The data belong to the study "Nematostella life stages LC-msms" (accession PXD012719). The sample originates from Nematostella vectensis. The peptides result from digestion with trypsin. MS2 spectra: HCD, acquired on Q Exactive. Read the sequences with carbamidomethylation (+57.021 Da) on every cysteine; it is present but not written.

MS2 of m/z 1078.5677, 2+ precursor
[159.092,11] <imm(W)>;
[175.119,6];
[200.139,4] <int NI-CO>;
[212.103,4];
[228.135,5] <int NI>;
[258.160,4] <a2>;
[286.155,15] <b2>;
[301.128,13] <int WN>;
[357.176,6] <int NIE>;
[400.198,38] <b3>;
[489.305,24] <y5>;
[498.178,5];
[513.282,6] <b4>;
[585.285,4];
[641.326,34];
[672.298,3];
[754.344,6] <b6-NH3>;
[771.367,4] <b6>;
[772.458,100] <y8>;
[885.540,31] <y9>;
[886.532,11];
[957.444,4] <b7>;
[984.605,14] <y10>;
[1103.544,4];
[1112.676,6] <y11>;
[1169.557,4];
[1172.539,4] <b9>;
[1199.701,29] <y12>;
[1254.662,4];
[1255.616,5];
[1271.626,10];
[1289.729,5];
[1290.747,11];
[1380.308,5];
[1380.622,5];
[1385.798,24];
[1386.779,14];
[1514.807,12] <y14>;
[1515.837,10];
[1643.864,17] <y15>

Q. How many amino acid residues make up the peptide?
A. 19 amino acid residues.

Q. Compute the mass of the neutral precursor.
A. Mass (neutral) 2155.121 Da, computed as (m/z − 1.00728) × 2.

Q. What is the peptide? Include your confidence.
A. VWNIEEWSQVLPSVGATLK
Estimated probability: 90%

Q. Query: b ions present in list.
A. b2, b3, b4, b6, b7 and b9.

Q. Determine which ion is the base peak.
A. Identity of m/z 772.458: y8 - the last 8 residues (PSVGATLK), charge 1+.